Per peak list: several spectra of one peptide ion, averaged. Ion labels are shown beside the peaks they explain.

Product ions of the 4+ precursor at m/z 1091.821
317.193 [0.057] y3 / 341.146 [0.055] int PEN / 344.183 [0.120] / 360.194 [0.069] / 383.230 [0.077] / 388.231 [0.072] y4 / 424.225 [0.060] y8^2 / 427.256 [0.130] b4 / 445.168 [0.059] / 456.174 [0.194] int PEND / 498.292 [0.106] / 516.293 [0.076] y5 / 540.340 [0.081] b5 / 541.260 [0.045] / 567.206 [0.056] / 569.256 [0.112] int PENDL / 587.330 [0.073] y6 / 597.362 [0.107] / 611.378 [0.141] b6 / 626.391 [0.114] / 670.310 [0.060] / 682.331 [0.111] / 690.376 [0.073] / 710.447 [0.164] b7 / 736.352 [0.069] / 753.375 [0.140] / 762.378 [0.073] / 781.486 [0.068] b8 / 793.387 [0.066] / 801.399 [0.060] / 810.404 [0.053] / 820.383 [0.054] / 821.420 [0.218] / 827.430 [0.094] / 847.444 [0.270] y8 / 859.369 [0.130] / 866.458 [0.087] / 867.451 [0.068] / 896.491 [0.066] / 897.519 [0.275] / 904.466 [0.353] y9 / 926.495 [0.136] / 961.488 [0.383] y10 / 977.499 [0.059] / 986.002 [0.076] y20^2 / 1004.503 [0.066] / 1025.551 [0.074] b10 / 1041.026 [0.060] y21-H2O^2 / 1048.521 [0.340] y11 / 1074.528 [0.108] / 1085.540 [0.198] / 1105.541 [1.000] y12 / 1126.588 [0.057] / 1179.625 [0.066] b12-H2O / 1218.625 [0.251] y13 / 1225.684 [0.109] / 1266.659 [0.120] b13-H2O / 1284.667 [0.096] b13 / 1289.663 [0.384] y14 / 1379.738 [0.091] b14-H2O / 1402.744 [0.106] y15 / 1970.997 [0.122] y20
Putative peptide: LEALLAVADETASLIITGNGDVVQPENDLIAIGSGGPYAQAAAR - almost certain
Formula: C190H311N51O66 | Calculated mass: 4363.2547 Da | Explained intensity: 61% | Residues the ladder does not order: L1-L4, D9-E10, T11-S13, L14-Q24, P25-L29, P37-Y38, A42-R44

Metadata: Species sampled: Escherichia coli. The peptide ions were fragmented by HCD.